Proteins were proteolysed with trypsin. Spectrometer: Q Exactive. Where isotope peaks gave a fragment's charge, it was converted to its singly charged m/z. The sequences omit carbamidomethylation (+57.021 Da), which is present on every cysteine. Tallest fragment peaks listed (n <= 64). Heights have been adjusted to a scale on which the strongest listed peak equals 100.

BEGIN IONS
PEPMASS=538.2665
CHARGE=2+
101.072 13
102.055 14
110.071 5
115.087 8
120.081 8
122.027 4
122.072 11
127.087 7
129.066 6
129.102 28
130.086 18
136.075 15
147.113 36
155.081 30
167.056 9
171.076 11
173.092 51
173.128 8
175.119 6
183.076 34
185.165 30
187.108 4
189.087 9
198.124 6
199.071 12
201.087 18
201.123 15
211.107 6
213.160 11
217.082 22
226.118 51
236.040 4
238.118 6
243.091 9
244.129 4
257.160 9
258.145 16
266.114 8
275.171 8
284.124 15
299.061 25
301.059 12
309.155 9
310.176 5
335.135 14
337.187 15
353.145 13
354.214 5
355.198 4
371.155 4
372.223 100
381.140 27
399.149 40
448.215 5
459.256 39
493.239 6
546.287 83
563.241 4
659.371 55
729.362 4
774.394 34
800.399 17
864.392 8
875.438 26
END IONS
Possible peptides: {"EATDLSSPQK": "99%"}
Theoretical neutral mass: 1074.5193 Da
Precursor error: -0.8 ppm
Intensity explained: 68%
Cleavages seen: 8 of 9
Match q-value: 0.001
Neutral mass: 1074.518 Da
Ions assigned:
147.113 → y1
275.171 → y2
372.223 → y3
459.256 → y4
546.287 → y5
659.371 → y6
774.394 → y7
875.438 → y8
201.087 → b2
129.102 → y1-H2O
130.086 → y1-NH3
257.160 → y2-H2O
258.145 → y2-NH3
354.214 → y3-H2O
355.198 → y3-NH3
183.076 → b2-H2O
284.124 → b3-H2O
399.149 → b4-H2O
102.055 → a1
173.092 → a2
173.128 → internal-LS-CO
189.087 → internal-TD-CO
198.124 → internal-PQ-CO
199.071 → internal-TD-H2O
201.123 → internal-LS
217.082 → internal-TD
226.118 → internal-PQ
101.072 → imm(Q)